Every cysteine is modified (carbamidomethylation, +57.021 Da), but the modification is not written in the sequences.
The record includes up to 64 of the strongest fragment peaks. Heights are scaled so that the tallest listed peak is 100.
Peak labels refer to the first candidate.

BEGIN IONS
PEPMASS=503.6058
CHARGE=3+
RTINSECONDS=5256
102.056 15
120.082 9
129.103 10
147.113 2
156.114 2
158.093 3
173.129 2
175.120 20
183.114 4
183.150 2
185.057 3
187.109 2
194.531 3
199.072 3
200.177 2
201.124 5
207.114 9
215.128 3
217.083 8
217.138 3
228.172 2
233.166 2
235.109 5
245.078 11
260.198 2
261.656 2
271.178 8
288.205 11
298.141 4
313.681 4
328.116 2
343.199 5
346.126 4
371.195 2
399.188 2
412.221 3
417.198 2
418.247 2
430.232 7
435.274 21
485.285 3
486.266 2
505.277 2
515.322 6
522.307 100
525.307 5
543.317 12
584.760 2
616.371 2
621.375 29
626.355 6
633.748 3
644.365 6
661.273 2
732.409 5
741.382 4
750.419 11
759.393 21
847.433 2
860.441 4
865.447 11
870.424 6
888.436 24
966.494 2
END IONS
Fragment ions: 175.120: y1 +R, 288.205: y2 +L, 435.274: y3 +F, 522.307: y4 +S, 261.656: y4^2+, 621.375: y5 +V, 750.419: y6 +E, 865.447: y7 +D, 966.494: y8 +T, 228.172: b2 +KV, 343.199: b3 +D, 430.232: b4 +S, 543.317: b5 +L, 644.365: b6 +T, 759.393: b7 +D, 888.436: b8 +E, 158.093: y1-NH3, 271.178: y2-NH3, 418.247: y3-NH3, 505.277: y4-NH3, 732.409: y6-H2O, 847.433: y7-H2O, 412.221: b4-H2O, 525.307: b5-H2O, 626.355: b6-H2O, 313.681: b6-H2O^2+, 741.382: b7-H2O, 371.195: b7-H2O^2+, 870.424: b8-H2O, 200.177: a2, 515.322: a5, 616.371: a6, 860.441: a8, 173.129: SL-CO internal, 183.114: SL-H2O internal, 187.109: VS internal, 199.072: TD-H2O internal, 201.124: SL internal, 207.114: SF-CO internal, 217.083: TD internal, 235.109: SF internal, 245.078: DE internal, 328.116: TDE-H2O internal, 346.126: TDE internal, 417.198: DSLT internal, 102.056: imm. E, 120.082: imm. F
Rank 1: KVDSLTDEVSFLR (confidence 0.99)
Chemical formula: C66H109N17O23
Calculated mass: 1507.7882 Da
Precursor error: +4.9 ppm
Share of listed intensity explained: 90%
Neutral mass: 1507.796 Da

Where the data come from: Material from Homo sapiens was analysed. Fragmentation type: HCD.